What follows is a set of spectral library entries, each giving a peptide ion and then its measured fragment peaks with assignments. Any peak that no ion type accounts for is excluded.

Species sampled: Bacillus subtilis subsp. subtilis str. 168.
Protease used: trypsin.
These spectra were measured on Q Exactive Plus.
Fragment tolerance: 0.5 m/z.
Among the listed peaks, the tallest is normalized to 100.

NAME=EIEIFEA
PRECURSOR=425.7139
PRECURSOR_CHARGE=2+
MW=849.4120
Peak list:
201.2|10 (y2-H2O+),
219.1|8 (y2+),
225.0|2 (b2-H2O+),
348.3|7 (y3-H2O+),
354.1|4 (b3-H2O+),
366.3|33 (y3+),
372.1|7 (b3+),
467.1|34 (b4-H2O+),
479.1|5 (y4+),
485.2|10 (b4+),
614.2|8 (b5-H2O+),
632.3|30 (b5+),
743.3|11 (b6-H2O+),
761.3|100 (b6+)
//
Est. probability: 0.99

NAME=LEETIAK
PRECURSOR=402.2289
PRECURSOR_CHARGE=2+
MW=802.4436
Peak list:
215.2|27 (a2+),
218.1|3 (y2+),
243.0|26 (b2+),
372.2|3 (b3+),
432.4|7 (y4+),
433.3|1 (y4+ isotope),
543.4|7 (y5-H2O+),
561.4|100 (y5+),
562.4|23 (y5+ isotope),
672.4|7 (y6-H2O+),
690.4|23 (y6+),
691.4|6 (y6+ isotope)
//
Est. probability: 0.99

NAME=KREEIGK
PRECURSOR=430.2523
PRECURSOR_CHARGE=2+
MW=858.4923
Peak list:
129.1|36 (y1-H2O+),
147.0|15 (y1+),
186.1|32 (y2-H2O+),
204.2|32 (y2+),
285.3|19 (b2+),
317.2|48 (y3+),
366.2|54 (y6++),
515.4|5 (a4+),
526.3|39 (b4-NH3+),
527.4|7 (b4-NH3+ isotope),
543.3|98 (b4+),
544.4|27 (b4+ isotope),
575.4|13 (y5+),
639.4|38 (b5-NH3+),
640.3|7 (b5-NH3+ isotope),
656.4|84 (b5+),
657.5|24 (b5+ isotope),
696.4|27 (b6-NH3+),
697.5|15 (b6-NH3+ isotope),
713.5|100 (b6+),
714.5|35 (b6+ isotope),
731.4|94 (y6+),
732.6|28 (y6+ isotope)
//
Est. probability: 0.99

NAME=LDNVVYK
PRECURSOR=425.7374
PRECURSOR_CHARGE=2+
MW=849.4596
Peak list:
129.0|4 (y1-H2O+),
147.1|11 (y1+),
201.2|11 (a2+),
229.0|27 (b2+),
292.2|4 (y2-H2O+),
310.2|43 (y2+),
343.2|7 (b3+),
442.2|11 (b4+),
508.4|14 (y4+),
524.3|5 (b5-NH3+),
541.3|6 (b5+),
605.3|5 (y5-NH3+),
622.4|100 (y5+),
623.5|18 (y5+ isotope),
686.5|3 (b6-H2O+),
687.3|6 (b6-NH3+),
704.4|5 (b6+),
737.4|55 (y6+),
738.5|15 (y6+ isotope)
//
Est. probability: 0.99